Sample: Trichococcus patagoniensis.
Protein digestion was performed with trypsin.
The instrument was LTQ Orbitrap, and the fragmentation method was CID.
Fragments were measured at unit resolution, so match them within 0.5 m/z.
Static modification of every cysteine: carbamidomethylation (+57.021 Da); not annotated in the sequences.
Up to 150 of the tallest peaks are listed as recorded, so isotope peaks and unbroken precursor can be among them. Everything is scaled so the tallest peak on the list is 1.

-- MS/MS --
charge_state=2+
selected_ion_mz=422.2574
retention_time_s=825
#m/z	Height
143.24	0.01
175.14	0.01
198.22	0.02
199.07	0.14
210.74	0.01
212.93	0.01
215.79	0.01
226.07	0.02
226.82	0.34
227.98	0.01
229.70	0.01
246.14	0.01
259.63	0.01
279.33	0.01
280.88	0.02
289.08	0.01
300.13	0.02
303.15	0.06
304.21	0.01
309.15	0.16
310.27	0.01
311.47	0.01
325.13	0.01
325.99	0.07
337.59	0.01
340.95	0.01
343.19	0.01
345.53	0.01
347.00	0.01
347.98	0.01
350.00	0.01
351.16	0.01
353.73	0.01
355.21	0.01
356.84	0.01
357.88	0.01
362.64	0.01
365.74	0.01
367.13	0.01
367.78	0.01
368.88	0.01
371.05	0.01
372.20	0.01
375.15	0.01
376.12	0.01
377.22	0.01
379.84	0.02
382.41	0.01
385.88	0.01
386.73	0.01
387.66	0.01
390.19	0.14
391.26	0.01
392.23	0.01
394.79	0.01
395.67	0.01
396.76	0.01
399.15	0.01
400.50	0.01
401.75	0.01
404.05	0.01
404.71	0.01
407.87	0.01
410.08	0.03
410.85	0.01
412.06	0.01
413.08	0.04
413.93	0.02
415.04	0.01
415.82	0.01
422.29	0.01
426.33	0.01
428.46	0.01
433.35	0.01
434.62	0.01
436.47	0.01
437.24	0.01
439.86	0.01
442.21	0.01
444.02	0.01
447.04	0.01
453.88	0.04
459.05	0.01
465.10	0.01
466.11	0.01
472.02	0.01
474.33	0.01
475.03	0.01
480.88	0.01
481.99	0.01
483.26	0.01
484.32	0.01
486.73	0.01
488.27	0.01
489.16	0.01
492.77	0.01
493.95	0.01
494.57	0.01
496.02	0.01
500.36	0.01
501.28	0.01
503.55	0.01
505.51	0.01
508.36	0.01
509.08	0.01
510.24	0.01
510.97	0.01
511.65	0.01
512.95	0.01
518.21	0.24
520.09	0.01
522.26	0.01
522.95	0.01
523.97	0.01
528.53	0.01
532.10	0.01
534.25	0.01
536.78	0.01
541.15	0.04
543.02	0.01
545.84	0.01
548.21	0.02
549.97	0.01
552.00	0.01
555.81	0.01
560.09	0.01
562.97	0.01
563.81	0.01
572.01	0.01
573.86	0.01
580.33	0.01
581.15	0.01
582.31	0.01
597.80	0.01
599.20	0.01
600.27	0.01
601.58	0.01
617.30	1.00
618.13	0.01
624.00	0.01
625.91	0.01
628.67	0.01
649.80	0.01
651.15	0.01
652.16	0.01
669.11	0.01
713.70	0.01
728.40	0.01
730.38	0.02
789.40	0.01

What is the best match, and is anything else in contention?
LIVQSGAR, probability 0.99

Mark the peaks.
a2 (199.07), y6-H2O++ (300.13), y3 (303.15), y6++ or b3-NH3 (309.15), y4 (390.19), y4 13C (391.26), parent-H2O++ (413.08), y5 (518.21), b5 (541.15), y6 (617.30), y6 13C (618.13)

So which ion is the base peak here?
The peak at m/z 617.30 comes from y6, that is, the last 6 residues (VQSGAR), charge 1+.

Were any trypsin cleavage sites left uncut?
None were missed.